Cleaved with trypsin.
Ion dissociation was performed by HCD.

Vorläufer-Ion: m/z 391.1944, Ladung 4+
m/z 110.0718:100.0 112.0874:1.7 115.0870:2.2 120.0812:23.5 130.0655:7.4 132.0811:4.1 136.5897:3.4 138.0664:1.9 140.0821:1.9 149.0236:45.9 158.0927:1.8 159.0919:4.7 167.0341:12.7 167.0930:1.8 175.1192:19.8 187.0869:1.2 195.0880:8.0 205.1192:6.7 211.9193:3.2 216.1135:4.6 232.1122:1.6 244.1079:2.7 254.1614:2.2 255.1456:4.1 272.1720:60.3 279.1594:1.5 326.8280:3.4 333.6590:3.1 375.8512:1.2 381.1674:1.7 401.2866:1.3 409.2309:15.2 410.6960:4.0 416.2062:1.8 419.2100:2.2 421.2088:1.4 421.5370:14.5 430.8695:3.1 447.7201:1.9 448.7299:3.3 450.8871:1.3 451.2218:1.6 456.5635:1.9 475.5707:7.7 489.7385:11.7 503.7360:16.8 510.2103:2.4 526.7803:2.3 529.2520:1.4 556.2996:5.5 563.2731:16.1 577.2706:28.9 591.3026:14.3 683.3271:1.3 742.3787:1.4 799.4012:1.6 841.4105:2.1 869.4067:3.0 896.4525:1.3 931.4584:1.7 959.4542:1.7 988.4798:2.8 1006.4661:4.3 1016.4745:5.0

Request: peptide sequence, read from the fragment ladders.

The neutral mass is 1560.748 Da for the 4+ precursor at m/z 391.1944.

y series, reading in from the C-terminus, initial value water plus a proton (19.018):
y1 175.1192: +156.1014 = R
y2 272.1720: +97.0528 = P
y3 409.2309: +137.0589 = H
y4 556.2996: +147.0687 = F
y5 742.3787: +186.0791 = W
y6 799.4012: +57.0225 = G
y7 896.4525: +97.0513 = P
Delta (MH+ - last y): 665.30 = a gap, not read here

Beginning at a proton (1.007), read the b ions from the N-terminus:
b2 195.0880: +194.0807 = a gap (could be G + H, in either order)
b3 381.1674: +186.0794 = W
b4 510.2103: +129.0429 = E
b ion 1006.4661: +496.2558 = a gap, not read here

Between the cleavages of b 510.2103 and y 896.4525, by the precursor mass: 156.10 = R

The steps fix (194.0807 Da)WERPGWFHPR, where a mass stands for residues that they leave open.

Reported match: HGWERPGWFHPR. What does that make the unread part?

194.0807 = HG (calculated 194.080)
Peptide mass: 1560.749 Da (calculated).

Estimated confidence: 99%
Peak assignments:
y1: 175.1192
y2: 272.1720
y2++: 136.5897
y3: 409.2309
y3++: 205.1192
y4: 556.2996
y5: 742.3787
y6: 799.4012
y7: 896.4525
y7++: 448.7299
y8++: 526.7803
y9++: 591.3026
y10+++: 456.5635
y11+++: 475.5707
b2: 195.0880
b3: 381.1674
b4: 510.2103
b5++: 333.6590
b7++: 410.6960
b8: 1006.4661
b8++: 503.7360
b9++: 577.2706
b10+++: 430.8695
y1-NH3: 158.0927
y2-H2O: 254.1614
y2-NH3: 255.1456
a2: 167.0930
internal GW-CO: 216.1135
internal GW: 244.1079
internal GWER: 529.2520
imm. H: 110.0718
imm. R-NH3: 112.0874
imm. F: 120.0812
imm. W: 159.0919